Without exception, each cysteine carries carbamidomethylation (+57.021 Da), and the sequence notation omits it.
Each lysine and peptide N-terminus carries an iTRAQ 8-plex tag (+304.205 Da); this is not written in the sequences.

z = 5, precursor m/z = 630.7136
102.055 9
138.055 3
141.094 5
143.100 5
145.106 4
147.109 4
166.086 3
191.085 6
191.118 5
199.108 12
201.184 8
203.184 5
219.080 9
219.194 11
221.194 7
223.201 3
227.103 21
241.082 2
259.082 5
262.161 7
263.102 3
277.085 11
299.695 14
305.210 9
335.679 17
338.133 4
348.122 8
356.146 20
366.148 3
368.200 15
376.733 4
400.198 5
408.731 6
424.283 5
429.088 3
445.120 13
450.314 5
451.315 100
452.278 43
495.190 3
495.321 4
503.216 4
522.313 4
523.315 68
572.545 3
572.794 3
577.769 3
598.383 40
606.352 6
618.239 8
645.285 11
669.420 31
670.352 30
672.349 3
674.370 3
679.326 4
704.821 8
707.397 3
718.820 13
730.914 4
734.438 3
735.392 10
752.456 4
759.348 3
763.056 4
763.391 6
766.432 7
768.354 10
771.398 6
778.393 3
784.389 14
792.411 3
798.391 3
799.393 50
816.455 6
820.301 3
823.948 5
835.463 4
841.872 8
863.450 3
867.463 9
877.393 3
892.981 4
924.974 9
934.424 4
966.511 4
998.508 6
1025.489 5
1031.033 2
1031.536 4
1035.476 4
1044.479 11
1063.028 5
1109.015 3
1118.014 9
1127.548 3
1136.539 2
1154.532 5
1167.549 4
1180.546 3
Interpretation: FAM(+15.99)EPEEFDSDALREFVM(+15.99)AFK (prob. 0.99)
Elemental formula: C128[13C]14H213N31[15N]2O43S2
Calculated monoisotopic mass: 3148.5347 Da
Error: -1.0 ppm
Share of listed intensity explained: 73%
Fragment ions:
451.315,y1
523.315,b2
799.393,b4
452.278,b1
598.383,y2
669.420,y3
670.352,b3
227.103,EP internal
356.146,EPE internal
299.695,y2^2+
784.389,y17^3+
199.108,EP-CO internal
277.085,M(+15.99)E internal
1044.479,b15^2+
735.392,b4-CH4SO
219.080,AM(+15.99) internal
305.210,intact tag
924.974,y13^2+
102.055,immonium E
867.463,y12^2+
1118.014,b16^2+
348.122,AM(+15.99)E internal
618.239,PEEFD internal
766.432,y10^2+
998.508,y14^2+
606.352,b3-CH4SO
816.455,y4
771.398,a4
408.731,y4^2+
191.085,AM(+15.99)-CO internal
1063.028,y15^2+
424.283,a1
1025.489,b6
823.948,y11^2+
1154.532,b7
835.463,y12-CH4SO^2+
966.511,y14-CH4SO^2+
1167.549,b17^2+
495.321,a2
1035.476,b15-H2O^2+
730.914,y9^2+
892.981,y13-CH4SO^2+
376.733,y4-CH4SO^2+
338.133,EPE-H2O internal
1031.536,y15-CH4SO^2+ isotope
503.216,PEEF internal
752.456,y4-CH4SO
674.370,y8^2+
263.102,FD internal
366.148,M(+15.99)AF internal
1127.548,y16^2+
1109.015,b16-H2O^2+
734.438,y10-CH4SO^2+
1031.033,y15-CH4SO^2+

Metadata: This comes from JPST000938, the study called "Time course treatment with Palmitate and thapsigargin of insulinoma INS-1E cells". In terms of species, the sample is from Rattus rattus. Sample details: material: INS-1E insulinoma cells; strain: INS-1E. For digestion, trypsin was used. Acquisition details: instrument LTQ Orbitrap Velos, fragmentation HCD.